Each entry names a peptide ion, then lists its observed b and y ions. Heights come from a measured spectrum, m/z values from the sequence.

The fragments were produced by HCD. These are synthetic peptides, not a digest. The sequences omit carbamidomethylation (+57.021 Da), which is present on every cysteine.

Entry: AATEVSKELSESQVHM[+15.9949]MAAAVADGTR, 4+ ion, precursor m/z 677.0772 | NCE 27
<pre>
143.081 (107) <b(2)>
175.119 (122) <y(1)>
244.129 (27) <b(3)>
260.130 (33) <y(5)(2+)>
309.664 (117) <y(6)(2+)>
333.188 (301) <y(3)>
345.182 (37) <y(7)(2+)>
448.215 (381) <y(4)>
519.252 (1000) <y(5)>
581.945 (48) <b(16)(3+)>
618.321 (352) <y(6)>
623.787 (61) <y(12)(2+)>
649.305 (141) <b(18)(3+)>
673.321 (124) <y(13)(2+)>
689.358 (217) <y(7)>
745.356 (191) <y(21)(3+)>
760.395 (252) <y(8)>
778.379 (297) <y(22)(3+)>
780.867 (198) <y(15)(2+)>
816.410 (122) <b(8)>
821.393 (238) <y(23)(3+)>
831.432 (53) <y(9)>
845.388 (120) <y(16)(2+)>
855.076 (563) <y(24)(3+)>
872.415 (158) <b(16)(2+)>
878.755 (58) <y(25)(3+)>
888.904 (227) <y(17)(2+)>
937.935 (303) <b(17)(2+)>
945.446 (102) <y(18)(2+)>
973.453 (418) <b(18)(2+)>
1008.972 (627) <b(19)(2+)>
1009.967 (194) <y(19)(2+)>
1044.490 (727) <b(20)(2+)>
</pre>

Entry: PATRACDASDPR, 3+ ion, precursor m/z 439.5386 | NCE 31
<pre>
169.097 (49) <b(2)>
175.119 (142) <y(1)>
272.172 (1000) <y(2)>
386.674 (202) <b(7)(2+)>
422.193 (63) <b(8)(2+)>
465.709 (28) <b(9)(2+)>
523.222 (100) <b(10)(2+)>
657.314 (27) <b(6)>
772.341 (55) <b(7)>
843.378 (35) <b(8)>
930.410 (43) <b(9)>
</pre>

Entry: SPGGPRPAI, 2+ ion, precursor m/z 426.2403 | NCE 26
<pre>
132.102 (34) <y(1)>
185.092 (177) <b(2)>
203.139 (3) <y(2)>
242.114 (54) <b(3)>
276.648 (4) <b(6)(2+)>
277.176 (26) <y(5)(2+)>
299.135 (66) <b(4)>
300.192 (35) <y(3)>
305.687 (4) <y(6)(2+)>
325.174 (7) <b(7)(2+)>
334.198 (12) <y(7)(2+)>
360.693 (52) <b(8)(2+)>
382.724 (1000) <y(8)(2+)>
456.293 (7) <y(4)>
552.289 (40) <b(6)>
553.346 (174) <y(5)>
610.367 (158) <y(6)>
667.389 (749) <y(7)>
720.379 (39) <b(8)>
764.441 (46) <y(8)>
</pre>

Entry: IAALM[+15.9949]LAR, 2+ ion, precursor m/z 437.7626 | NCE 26
<pre>
175.119 (39) <y(1)>
185.128 (547) <b(2)>
246.156 (47) <y(2)>
253.641 (16) <y(4)(2+)>
256.166 (173) <b(3)>
310.183 (90) <y(5)(2+)>
345.702 (149) <y(6)(2+)>
359.240 (87) <y(3)>
369.250 (17) <b(4)>
381.221 (86) <y(7)(2+)>
506.276 (293) <y(4)>
516.285 (22) <b(5)>
619.360 (274) <y(5)>
629.369 (2) <b(6)>
690.397 (1000) <y(6)>
700.406 (4) <b(7)>
761.434 (606) <y(7)>
</pre>

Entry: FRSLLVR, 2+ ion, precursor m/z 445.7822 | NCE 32
<pre>
175.119 (961) <y(1)>
252.650 (6) <b(4)(2+)>
274.187 (79) <y(2)>
304.177 (133) <b(2)>
309.192 (14) <b(5)(2+)>
372.248 (122) <y(6)(2+)>
387.271 (133) <y(3)>
391.209 (47) <b(3)>
500.355 (175) <y(4)>
504.293 (213) <b(4)>
587.388 (1000) <y(5)>
617.377 (759) <b(5)>
716.445 (363) <b(6)>
</pre>